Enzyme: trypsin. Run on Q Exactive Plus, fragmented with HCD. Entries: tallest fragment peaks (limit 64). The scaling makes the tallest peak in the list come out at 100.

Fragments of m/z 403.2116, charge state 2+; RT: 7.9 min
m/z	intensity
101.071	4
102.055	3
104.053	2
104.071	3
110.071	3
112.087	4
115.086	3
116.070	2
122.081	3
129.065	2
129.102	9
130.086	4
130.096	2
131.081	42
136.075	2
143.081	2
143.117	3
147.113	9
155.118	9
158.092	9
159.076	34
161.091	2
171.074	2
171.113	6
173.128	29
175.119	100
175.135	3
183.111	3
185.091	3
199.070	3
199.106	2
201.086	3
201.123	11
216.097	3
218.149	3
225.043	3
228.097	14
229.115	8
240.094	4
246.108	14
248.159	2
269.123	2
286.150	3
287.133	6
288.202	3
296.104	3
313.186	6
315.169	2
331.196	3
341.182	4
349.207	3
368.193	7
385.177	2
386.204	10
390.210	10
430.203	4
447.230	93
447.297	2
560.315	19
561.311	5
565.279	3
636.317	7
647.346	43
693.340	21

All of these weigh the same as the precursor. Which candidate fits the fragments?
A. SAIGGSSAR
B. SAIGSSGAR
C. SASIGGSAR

SASIGGSAR, candidate C. Matched b and y fragment ions: 4 for A, 4 for B and 7 for C.

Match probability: 0.99
Peak assignments:
175.119	y1
447.230	y5
647.346	y7
131.081	a2
159.076	b2
173.128	internal SI-CO
560.315	y6
228.097	b3-H2O
246.108	b3
201.123	internal SI
390.210	y4
158.092	y1-NH3
171.113	internal IG
112.087	imm. R-NH3
341.182	b4-H2O
430.203	y5-NH3
183.111	internal SI-H2O
216.097	internal GSA
143.117	internal IG-CO
315.169	y7-H2O²⁺